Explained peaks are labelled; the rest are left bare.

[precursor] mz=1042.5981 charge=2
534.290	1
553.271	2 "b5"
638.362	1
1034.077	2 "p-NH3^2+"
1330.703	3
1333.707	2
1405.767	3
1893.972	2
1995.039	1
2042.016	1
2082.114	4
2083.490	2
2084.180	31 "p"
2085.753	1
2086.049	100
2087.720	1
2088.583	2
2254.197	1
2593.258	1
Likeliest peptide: NSLTHIPGIGAVFQIYIIK - 60%

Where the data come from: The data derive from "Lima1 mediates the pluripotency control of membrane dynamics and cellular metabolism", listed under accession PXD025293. The material is from Mus musculus. Sample conditions: treatment: proximity-dependent biotinylation of Lima1 interactors; extract: anti-biotin antibody enrichment of biotinylated peptides. Enzymatic digestion was performed using trypsin. The peptides were measured on timsTOF Pro. The peak lists were processed by MaxQuant, which moves fragments of known charge to their 1+ m/z.